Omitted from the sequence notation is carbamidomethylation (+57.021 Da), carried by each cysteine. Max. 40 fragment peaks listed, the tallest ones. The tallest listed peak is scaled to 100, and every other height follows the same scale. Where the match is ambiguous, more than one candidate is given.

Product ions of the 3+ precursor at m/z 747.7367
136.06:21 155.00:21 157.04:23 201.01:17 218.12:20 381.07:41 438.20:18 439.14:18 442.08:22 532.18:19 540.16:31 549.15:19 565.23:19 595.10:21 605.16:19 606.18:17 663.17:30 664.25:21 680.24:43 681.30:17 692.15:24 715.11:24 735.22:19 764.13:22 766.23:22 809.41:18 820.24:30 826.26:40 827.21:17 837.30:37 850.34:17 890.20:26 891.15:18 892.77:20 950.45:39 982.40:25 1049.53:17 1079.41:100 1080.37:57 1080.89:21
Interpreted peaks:
y2: 218.12
y6: 663.17
y7: 826.26
y9: 982.40
y10: 1079.41
y10(2+): 540.16
b7: 766.23
b8: 837.30
b9: 950.45
b10: 1049.53
y2-17: 201.01
b8-17: 820.24
imm(Y): 136.06
y7 M+1: 827.21
y10 M+1: 1080.37
Likeliest peptide: QILEQPGALVLPGVYDCIGAK [high, 90%]
Matched intensity: 48%
Cleavages seen: 9 of 20
Protein's organism: Trichodesmium erythraeum
Observed mass: 2240.188 Da
Order not fixed by the main ion series: Q1-G7, G13-V14, D16-G19, A20-K21

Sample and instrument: The sample was prepared from Trichodesmium erythraeum IMS101. Recorded for this sample: strain: IMS101. Enzymatic digestion was performed using trypsin. The instrument was Orbitrap Fusion. Fragment m/z values are accurate only to about 0.5.